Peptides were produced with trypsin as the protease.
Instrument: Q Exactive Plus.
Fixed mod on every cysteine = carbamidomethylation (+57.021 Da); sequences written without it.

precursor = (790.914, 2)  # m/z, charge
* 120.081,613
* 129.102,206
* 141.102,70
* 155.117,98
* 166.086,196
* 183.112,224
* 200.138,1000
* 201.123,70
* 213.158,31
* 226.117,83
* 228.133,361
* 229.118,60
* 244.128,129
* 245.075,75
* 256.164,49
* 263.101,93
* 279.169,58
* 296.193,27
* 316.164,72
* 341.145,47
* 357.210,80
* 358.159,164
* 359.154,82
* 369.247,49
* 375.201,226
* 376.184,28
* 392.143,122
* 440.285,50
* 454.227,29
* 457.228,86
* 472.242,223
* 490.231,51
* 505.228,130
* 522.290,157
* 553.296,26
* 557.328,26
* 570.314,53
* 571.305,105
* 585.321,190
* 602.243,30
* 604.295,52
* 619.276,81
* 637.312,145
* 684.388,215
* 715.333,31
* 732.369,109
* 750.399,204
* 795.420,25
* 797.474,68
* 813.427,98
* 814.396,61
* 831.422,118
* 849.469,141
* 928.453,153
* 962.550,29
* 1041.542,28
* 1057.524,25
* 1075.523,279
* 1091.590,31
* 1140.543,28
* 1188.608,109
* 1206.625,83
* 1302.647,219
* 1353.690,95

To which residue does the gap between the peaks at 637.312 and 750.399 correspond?
It works out to 113.087, which fits leucine or isoleucine (L/I) (residue mass 113.084).

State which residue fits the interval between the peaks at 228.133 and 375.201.
Spacing 147.068 -> phenylalanine (F), residue mass 147.068.

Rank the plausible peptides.
NLFDELVLDKDLF [0.99]

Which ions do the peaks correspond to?
120.081 imm F; 166.086 y1; 200.138 a2; 201.123 internal LD-CO; 213.158 internal LV; 228.133 b2; 229.118 internal LD; 244.128 internal DK; 245.075 internal DE; 263.101 internal FD; 279.169 y2; 357.210 internal LDK; 358.159 internal DEL; 359.154 internal DKD; 375.201 b3; 376.184 y3-H2O; 392.143 internal FDE; 457.228 internal DELV; 490.231 b4; 505.228 internal LFDE; 522.290 y4; 602.243 b5-NH3; 619.276 b5; 637.312 y5; 715.333 b6-NH3; 750.399 y6; 814.396 b7-NH3; 831.422 b7; 849.469 y7; 962.550 y8; 1091.590 y9; 1188.608 y10-H2O; 1206.625 y10; 1302.647 b11; 1353.690 y11

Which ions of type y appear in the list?
y1, y2, y4, y5, y6, y7, y8, y9, y10 and y11.

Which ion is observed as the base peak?
The annotation at m/z 200.138 is a2, which stands for the first 2 residues (NL), charge 1+, minus CO.

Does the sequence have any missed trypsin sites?
1 skipped, after K10.